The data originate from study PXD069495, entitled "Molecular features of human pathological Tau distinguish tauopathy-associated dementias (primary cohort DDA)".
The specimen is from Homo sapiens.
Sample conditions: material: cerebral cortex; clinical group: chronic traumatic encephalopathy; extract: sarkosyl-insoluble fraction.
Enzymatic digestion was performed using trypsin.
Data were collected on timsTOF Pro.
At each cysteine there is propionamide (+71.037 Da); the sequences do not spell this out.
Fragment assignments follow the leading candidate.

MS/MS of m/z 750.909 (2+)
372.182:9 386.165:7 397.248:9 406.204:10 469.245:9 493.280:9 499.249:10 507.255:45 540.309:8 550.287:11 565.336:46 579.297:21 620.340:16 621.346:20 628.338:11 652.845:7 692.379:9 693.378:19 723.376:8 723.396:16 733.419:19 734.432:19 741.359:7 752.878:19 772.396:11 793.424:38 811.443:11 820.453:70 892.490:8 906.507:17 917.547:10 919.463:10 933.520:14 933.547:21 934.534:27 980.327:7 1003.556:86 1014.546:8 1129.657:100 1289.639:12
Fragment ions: {"406.204": "y4", "507.255": "y5", "620.340": "y6", "733.419": "y7", "820.453": "y8", "933.547": "y9", "1129.657": "y11", "565.336": "y11++", "372.182": "b3", "621.346": "y12-NH3++", "550.287": "b5-H2O", "397.248": "internal-PVLS"}
Putative IDs:
- EIEPVLSLLTSGSR: 90%
Modified residues: none | Elemental formula: C65H113N17O23 | Calculated mass: 1499.8195 Da | Explained intensity: 46% | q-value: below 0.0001 | Protein: Nitric oxide synthase 1 (NOS1, P29475) | Position in protein: 208-221 | Protein's organism: Homo sapiens